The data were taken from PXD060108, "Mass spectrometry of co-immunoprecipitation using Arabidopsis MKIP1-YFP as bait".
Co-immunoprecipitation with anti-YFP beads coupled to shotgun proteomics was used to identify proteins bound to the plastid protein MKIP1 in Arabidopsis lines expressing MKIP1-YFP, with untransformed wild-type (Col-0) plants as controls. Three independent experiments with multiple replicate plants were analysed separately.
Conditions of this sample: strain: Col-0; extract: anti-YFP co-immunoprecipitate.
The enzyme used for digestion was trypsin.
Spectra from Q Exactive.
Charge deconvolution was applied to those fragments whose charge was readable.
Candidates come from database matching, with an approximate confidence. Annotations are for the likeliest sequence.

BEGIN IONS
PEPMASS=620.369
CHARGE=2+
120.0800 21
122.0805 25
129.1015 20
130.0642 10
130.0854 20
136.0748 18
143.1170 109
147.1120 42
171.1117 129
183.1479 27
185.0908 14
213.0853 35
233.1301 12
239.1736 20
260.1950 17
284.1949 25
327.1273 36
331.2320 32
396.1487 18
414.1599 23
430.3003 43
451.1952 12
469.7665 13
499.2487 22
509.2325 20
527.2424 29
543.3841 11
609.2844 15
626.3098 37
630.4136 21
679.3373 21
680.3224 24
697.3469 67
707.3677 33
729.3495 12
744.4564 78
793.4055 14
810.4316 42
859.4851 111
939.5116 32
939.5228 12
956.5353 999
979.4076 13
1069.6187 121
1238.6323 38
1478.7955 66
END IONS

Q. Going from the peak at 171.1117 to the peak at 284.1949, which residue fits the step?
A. The gap is 113.0832, which matches leucine or isoleucine (L/I), residue mass 113.0841.

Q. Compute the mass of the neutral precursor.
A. Evaluating 2 × (m/z − 1.00728) gives 1238.723 Da.

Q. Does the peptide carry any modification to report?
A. Nope.

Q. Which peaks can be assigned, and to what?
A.
ion	m/z
y1 +K	147.1120
y2 +I	260.1950
y3 +A	331.2320
y4 +V	430.3003
y5 +I	543.3841
y6 +S	630.4136
y7 +N	744.4564
y8 +D	859.4851
y9 +P	956.5353
y10 +L	1069.6187
b2 +GI	171.1117
b3 +L	284.1949
b7	697.3469
b8 +I	810.4316
y1-H2O	129.1015
y1-NH3	130.0854
y9-NH3	939.5116
y9-H2O++	469.7665
b7-H2O	679.3373
b7-NH3	680.3224
b8-NH3	793.4055
a2	143.1170
int. PD-CO	185.0908
int. PD	213.0853
int. PDN	327.1273
int. PDNS	414.1599
int. PDNSI	527.2424
int. PDNSIV	626.3098

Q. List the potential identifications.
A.
1) GILPDNSIVAIK	probable
2) GLLPDNSIVAIK	outside chance

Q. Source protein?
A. Putative wall-associated receptor kinase-like 16 (WAKL16, Q9LSV3), residues 125 to 136 (other genes whose proteins hold it: 13).

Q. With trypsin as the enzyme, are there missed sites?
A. There are none.